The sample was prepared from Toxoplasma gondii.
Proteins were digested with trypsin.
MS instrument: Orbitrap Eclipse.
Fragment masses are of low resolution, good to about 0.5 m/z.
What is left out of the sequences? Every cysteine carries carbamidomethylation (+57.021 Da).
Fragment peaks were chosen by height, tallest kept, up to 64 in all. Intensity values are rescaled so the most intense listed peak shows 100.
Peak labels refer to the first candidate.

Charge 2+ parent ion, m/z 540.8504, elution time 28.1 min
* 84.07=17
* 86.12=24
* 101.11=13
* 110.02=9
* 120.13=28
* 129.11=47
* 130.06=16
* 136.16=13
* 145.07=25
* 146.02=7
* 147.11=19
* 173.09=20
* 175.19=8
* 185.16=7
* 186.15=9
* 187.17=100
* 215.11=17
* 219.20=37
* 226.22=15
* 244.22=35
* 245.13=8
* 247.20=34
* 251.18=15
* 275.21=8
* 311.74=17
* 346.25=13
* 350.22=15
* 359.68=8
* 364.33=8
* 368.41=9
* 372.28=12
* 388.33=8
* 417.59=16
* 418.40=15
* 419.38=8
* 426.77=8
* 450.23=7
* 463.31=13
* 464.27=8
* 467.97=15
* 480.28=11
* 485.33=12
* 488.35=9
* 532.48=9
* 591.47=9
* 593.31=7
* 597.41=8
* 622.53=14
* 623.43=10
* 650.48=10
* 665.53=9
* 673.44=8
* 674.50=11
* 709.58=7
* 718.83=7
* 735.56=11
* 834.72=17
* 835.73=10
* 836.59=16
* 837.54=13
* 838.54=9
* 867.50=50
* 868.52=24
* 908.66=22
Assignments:
147.11 → y1 +K
244.22 → y2 +P
372.28 → y3 +K
485.33 → y4 +L
622.53 → y5 +H
311.74 → y5^2+
735.56 → y6 +L
368.41 → y6^2+
834.72 → y7 +V
247.20 → b2 +FV
346.25 → b3 +V
709.58 → b6 +LHL
129.11 → y1-H2O
226.22 → y2-H2O
219.20 → a2
86.12 → immonium L/I
110.02 → immonium H
835.73 → y7 iso1
Assignment: FVVLHLKPK
Confidence: almost certain
Mods: none; Elemental formula: C54H89N13O10; Error: +0.7 ppm; Matched intensity: 33%; Bonds covered: 7 of 8; Protein: Phosphatidylserine decarboxylase proenzyme, mitochondrial (TGME49_225550, S8F0R8); Residues: 254-262; Order not fixed by the main ion series: F1-V2